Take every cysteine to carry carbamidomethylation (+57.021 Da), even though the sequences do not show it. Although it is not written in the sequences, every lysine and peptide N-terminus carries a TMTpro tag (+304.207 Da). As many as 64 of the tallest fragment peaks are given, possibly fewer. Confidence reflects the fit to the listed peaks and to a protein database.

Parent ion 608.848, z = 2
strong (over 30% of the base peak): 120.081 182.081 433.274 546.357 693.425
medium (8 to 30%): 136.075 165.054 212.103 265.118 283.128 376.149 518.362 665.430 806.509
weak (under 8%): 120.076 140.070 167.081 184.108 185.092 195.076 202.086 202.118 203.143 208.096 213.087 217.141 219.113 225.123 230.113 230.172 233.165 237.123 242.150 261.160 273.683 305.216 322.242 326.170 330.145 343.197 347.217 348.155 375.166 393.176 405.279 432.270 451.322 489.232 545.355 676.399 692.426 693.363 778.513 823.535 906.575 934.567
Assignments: b3 = 693.425, b2 = 546.357, b1 = 433.274, Imm-F = 120.081, y1 = 182.081, b4 = 806.509, a3 = 665.430, y2 = 283.128, Imm-Y = 136.075, a2 = 518.362, y2-18 = 265.118, int(QT-18) = 212.103, a4 = 778.513, int(LQ) = 242.150, a1 = 405.279, y3-18 = 393.176, b5 = 934.567, int(LF-28) = 233.165, int(QT) = 230.113, tag ion = 305.216, int(LF) = 261.160, int(QT-28) = 202.118, int(LQT) = 343.197, a5 = 906.575, b3-17 = 676.399
Putative IDs:
  QLFLQTY, probability 99%
Intensity explained: 86% | Cleavages seen: 6 of 6 | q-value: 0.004 | Protein: Coatomer subunit alpha (COPA, P53621) | Protein's organism: Homo sapiens | Stretches of unproven order: none

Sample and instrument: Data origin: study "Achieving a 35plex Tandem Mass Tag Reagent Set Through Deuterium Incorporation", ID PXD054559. Biological source: Homo sapiens. Sample conditions: material: cells. The protease used was trypsin. The experiment used HCD for fragmentation.